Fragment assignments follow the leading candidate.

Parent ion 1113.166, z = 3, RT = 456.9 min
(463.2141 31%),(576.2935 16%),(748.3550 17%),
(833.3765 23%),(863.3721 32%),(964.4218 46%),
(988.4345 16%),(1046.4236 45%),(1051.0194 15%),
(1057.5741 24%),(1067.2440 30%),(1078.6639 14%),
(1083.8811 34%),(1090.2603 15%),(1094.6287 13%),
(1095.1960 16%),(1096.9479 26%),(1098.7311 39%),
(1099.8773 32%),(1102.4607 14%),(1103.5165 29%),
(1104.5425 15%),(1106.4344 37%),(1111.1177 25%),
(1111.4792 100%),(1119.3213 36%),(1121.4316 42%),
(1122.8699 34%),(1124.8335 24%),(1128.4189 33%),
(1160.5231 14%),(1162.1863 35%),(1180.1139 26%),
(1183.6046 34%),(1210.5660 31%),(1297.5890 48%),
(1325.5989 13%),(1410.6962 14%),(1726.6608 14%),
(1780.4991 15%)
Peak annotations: {"463.21": "y5", "576.29": "y6", "748.36": "y8", "863.37": "y9", "964.42": "y10", "1111.48": "y11", "1210.57": "y12", "1297.59": "y13", "1410.70": "y14", "833.38": "b8"}
Best hit: SLDPSDAFN[Deamidated]GVDC[Carbamidomethyl]NSLSFLSVFTDGDLGDSGK
Match probability: 0.40
Other candidates: SLDPSDAFNGVDC[Carbamidomethyl]NSLSFLSVFTDGDLGDSGK selected as M+1 (0.30); SLDPSDAFNGVDC[Carbamidomethyl]N[Deamidated]SLSFLSVFTDGDLGDSGK (0.20)
Protein match: Clustered mitochondria protein homolog (CLUH, O75153)
Position in protein: 141-172
Organism: Homo sapiens
Observed mass: 3336.476 Da

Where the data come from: The sample under study is from Homo sapiens. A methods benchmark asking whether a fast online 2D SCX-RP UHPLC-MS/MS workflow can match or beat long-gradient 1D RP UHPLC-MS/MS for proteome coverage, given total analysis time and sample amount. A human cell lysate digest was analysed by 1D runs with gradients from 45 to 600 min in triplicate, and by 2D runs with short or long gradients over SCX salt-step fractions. Conditions of this sample: material: cell lysate tryptic digest; method: 1D RP UHPLC-MS/MS, 480 min gradient. Proteins were digested with trypsin. Dissociation method: HCD.